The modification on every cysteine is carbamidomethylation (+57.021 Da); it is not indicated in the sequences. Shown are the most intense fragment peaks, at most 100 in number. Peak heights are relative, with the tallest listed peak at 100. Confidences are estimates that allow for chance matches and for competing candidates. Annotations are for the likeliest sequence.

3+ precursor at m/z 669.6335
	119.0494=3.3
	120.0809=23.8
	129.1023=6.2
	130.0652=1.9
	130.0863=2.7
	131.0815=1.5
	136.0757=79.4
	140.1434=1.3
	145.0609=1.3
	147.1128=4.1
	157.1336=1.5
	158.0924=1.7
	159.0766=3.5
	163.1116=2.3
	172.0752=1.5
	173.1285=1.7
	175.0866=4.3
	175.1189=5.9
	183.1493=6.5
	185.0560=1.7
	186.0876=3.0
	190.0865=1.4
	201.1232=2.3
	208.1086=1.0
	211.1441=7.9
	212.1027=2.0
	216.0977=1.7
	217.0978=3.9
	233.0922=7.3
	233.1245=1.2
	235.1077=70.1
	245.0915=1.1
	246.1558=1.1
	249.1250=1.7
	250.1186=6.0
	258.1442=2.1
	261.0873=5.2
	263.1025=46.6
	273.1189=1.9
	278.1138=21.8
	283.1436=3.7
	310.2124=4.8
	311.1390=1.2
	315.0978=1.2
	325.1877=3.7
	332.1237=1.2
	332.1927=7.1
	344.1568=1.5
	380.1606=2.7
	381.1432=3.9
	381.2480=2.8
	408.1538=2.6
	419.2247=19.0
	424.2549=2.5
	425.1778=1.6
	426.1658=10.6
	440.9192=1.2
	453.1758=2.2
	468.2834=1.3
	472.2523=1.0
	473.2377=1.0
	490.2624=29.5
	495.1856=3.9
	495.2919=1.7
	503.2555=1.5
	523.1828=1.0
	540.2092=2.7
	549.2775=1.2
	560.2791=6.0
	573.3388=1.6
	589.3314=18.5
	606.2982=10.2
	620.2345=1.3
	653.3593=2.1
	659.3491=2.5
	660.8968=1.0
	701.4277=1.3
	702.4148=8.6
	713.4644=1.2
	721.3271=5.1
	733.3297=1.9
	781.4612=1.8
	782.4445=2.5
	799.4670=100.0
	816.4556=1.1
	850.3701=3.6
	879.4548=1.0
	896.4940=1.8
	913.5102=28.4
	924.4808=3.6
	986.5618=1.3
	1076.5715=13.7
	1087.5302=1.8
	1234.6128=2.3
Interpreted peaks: imm. Y = 136.08, imm. F = 120.08, y5 = 606.30, y1 = 175.12, y6 = 721.33, y7 = 850.37, a2 = 249.13, y1-NH3 = 158.09, y4 = 549.28
Suggested sequence: FEGQATVFNYEDGPNYR (highly likely, 90%)
Mods: none | Calculated monoisotopic mass: 2005.8806 Da | Mass error: -1.0 ppm | Share of listed intensity explained: 19% | Backbone bonds with an ion: 5 of 16 | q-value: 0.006 | Neutral mass: 2005.879 Da | Order not fixed by the main ion series: F1-Y10, P14-Y16

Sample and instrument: The specimen is from Synechococcus elongatus PCC 7942 = FACHB-805. The sample: strain: PCC 7942; material: cells; genotype: sucrose export strain (CscB-SPS); extract: streptavidin-enriched biotinylated proteins; comparison: RpaA-APEX2 bait versus parent strain without fusion. Digest: trypsin. Acquisition instrument: Q Exactive. Note that fragments of known charge are reported as if singly charged.